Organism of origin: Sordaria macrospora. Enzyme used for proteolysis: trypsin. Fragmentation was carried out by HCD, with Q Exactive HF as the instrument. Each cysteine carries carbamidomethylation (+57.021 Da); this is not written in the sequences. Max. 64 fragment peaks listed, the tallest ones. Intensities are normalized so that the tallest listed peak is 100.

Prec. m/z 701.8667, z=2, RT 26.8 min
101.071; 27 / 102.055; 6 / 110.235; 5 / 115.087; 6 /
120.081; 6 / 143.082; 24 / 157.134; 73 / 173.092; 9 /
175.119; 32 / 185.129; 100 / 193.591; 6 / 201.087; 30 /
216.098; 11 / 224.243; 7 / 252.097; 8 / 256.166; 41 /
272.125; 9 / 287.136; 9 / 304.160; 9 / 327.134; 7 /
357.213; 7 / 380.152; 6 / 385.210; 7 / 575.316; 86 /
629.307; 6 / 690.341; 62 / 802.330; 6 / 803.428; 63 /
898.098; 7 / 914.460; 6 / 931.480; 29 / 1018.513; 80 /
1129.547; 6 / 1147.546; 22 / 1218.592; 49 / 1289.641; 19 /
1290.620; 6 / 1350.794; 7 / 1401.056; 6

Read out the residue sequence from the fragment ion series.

The neutral mass is 1401.719 Da for the 2+ precursor at m/z 701.8667.

y series, C-terminal residue first, counted from water plus a proton (19.018):
y1 175.119: +156.101 = R
y2 304.160: +129.041 = E
y? 575.316: +271.156 = a gap that this step does not resolve
y? 690.341: +115.025 = D
y? 803.428: +113.087 = L/I
y? 931.480: +128.052 = Q
y? 1018.513: +87.033 = S
y? 1147.546: +129.033 = E
y? 1218.592: +71.046 = A
y? 1289.641: +71.049 = A
MH+ minus the last y ion: 113.09 = L/I

The b-ion series, read from the N-terminus, with a start of 1.007 (one proton):
b2 185.129: +184.122 = maybe A + L/I; order not shown
b3 256.166: +71.037 = A
b4 385.210: +129.044 = E

Result: LAAESQLD<gap 271.156>ER, incomplete where a mass is shown. Mass does not tell L from I, so L stands for either.

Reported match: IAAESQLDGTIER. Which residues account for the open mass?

271.156: GTI, 271.153 by calculation
The peptide's calculated mass is 1401.710 Da.

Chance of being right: 99%
Peak identities: 175.12 y(1); 304.16 y(2); 575.32 y(5); 690.34 y(6); 803.43 y(7); 931.48 y(8); 1018.51 y(9); 1147.55 y(10); 1218.59 y(11); 1289.64 y(12); 185.13 b(2); 256.17 b(3); 385.21 b(4); 287.14 y(2)-NH3; 914.46 y(8)-NH3; 1129.55 y(10)-H2O; 157.13 a(2); 357.21 a(4); 115.09 internal AA-CO; 143.08 internal AA; 173.09 internal AE-CO; 201.09 internal AE; 216.10 internal SQ; 272.13 internal AAE; 101.07 Imm-Q; 102.06 Imm-E